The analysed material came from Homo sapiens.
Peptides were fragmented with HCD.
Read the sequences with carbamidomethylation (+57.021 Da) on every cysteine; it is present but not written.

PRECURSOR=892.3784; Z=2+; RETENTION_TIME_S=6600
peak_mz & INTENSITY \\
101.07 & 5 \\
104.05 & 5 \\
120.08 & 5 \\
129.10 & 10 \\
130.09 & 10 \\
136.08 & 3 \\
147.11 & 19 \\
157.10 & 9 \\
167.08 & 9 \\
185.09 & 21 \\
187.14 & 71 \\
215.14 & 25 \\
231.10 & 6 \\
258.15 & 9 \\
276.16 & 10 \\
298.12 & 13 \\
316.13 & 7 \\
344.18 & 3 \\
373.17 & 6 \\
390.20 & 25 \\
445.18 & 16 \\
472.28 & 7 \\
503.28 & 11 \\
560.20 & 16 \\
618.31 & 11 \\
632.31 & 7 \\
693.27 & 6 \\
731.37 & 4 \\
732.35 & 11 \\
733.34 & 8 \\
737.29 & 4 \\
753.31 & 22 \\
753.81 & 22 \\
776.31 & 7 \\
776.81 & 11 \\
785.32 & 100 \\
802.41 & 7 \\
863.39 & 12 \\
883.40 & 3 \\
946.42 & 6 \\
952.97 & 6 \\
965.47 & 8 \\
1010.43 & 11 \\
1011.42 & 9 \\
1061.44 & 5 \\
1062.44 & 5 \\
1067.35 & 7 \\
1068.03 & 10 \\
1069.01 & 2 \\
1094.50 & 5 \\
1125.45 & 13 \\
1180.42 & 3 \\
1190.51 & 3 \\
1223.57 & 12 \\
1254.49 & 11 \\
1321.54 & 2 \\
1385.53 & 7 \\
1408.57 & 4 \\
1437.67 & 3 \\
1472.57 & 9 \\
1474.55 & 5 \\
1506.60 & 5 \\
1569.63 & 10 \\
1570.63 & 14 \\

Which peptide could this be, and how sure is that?
#1 TLPSMEDM(ox)MNDINEK, 0.95

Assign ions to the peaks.
- 785.32: y13++
- 187.14: a2
- 215.14: b2
- 390.20: y3
- 753.81: y13-CH4SO++ isotope
- 753.31: y13-CH4SO++
- 185.09: PS internal
- 147.11: y1
- 560.20: PSMED internal
- 445.18: PSME internal
- 1570.63: y13 isotope
- 298.12: PSM-H2O internal
- 1125.45: y9
- 863.39: y7
- 503.28: y4
- 776.81: y13-NH3++
- 1010.43: y8
- 1254.49: y10
- 732.35: y6
- 618.31: y5
- 276.16: y2
- 1569.63: y13
- 129.10: y1-H2O
- 130.09: y1-NH3
- 157.10: PS-CO internal
- 258.15: y2-H2O
- 167.08: PS-H2O internal
- 1472.57: y12
- 776.31: y13-H2O++
- 1385.53: y11
- 316.13: PSM internal
- 373.17: y3-NH3
- 693.27: y11++
- 104.05: Imm-M
- 1408.57: y12-CH4SO
- 1190.51: y10-CH4SO
- 1321.54: y11-CH4SO

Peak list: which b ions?
b2.